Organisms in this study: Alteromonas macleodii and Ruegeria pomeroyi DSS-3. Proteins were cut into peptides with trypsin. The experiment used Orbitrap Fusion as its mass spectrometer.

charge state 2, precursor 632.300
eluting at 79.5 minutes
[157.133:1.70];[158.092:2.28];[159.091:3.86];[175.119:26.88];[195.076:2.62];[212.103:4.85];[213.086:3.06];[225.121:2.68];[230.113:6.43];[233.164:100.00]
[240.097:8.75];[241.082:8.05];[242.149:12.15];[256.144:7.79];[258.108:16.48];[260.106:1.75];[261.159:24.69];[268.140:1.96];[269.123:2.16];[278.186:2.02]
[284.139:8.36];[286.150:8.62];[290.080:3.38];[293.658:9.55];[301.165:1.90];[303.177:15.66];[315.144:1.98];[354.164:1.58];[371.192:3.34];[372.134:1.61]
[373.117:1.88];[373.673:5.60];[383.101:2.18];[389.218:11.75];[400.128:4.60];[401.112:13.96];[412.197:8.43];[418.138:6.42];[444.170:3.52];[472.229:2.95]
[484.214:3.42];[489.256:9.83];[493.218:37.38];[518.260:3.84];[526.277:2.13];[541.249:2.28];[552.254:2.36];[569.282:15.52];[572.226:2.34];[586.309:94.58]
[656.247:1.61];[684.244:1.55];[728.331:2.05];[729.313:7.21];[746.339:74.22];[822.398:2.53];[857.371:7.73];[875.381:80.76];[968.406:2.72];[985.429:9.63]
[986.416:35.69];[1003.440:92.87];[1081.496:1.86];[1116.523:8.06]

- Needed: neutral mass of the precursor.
  1262.585 Da, obtained as 2 × (m/z − 1.00728).

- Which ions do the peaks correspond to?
  158.092 → y1-NH3
159.091 → immonium W
175.119 → y1
230.113 → internal QE-CO
233.164 → a2
240.097 → internal QE-H2O
242.149 → internal LQ
256.144 → internal PW-CO
258.108 → internal QE
261.159 → b2
284.139 → internal PW
286.150 → y2-NH3
290.080 → internal EC[+57.0215]
293.658 → y4^2
303.177 → y2
315.144 → internal WQ
371.192 → internal LQE
373.673 → y5^2
389.218 → b3
400.128 → internal QEC[+57.0215]-H2O
412.197 → internal PWQ
418.138 → internal QEC[+57.0215]
444.170 → internal C[+57.0215]PW
472.229 → y3-NH3
489.256 → y3
493.218 → y7-H2O^2
518.260 → b4
569.282 → y4-NH3
572.226 → internal C[+57.0215]PWQ
586.309 → y4
729.313 → y5-NH3
746.339 → y5
857.371 → y6-H2O
875.381 → y6
985.429 → y7-H2O
986.416 → y7-NH3
1003.440 → y7
1116.523 → y8

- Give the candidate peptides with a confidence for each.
  FLQEC[+57.0215]PWQR
Confidence: 99%
Other candidates: none in contention

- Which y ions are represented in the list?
  y1, y2, y3, y4, y5, y6, y7 and y8.

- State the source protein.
  Pyruvate carboxylase (pyc, Q5LU87, Ruegeria pomeroyi), residues 588 to 596.

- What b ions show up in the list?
  b2, b3 and b4.